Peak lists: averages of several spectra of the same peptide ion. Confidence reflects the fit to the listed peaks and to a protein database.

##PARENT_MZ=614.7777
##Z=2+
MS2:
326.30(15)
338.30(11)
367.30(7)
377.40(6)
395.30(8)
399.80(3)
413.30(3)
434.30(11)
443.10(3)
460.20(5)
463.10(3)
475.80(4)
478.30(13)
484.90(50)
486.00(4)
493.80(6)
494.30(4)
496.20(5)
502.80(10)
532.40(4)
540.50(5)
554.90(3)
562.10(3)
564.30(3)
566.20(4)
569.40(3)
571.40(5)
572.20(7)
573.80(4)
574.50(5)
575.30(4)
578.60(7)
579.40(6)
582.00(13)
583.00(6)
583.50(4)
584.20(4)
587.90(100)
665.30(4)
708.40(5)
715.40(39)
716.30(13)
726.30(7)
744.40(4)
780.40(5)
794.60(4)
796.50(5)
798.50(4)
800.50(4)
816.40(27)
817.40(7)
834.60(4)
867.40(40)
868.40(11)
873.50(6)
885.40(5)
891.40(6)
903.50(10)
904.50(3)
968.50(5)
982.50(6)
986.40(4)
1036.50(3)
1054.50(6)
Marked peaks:
338.30,y2
715.40,y5
816.40,y6
903.50,y7
502.80,y8++
326.30,b3
413.30,b4
744.40,b7
891.40,b8
1054.50,b9
798.50,y6-H2O
885.40,y7-H2O
986.40,y8-H2O
395.30,b4-H2O
726.30,b7-H2O
873.50,b8-H2O
1036.50,b9-H2O
716.30,y5 M+1
817.40,y6 M+1
904.50,y7 M+1
Sequences that fit: {"E(pyro)ITSTDDFYR": "confident"}
Modified residues: cyclisation to pyroglutamate on E1
Calculated mass: 1227.5408 Da
Explained intensity: 32%
Protein: Pyruvate kinase I (pykF, P0AD61)
Position in protein: 422-431
Order not fixed by the main ion series: E1-I2

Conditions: Source species: Escherichia coli. Spectra were acquired by CID fragmentation. Fragment tolerance: 0.5 m/z.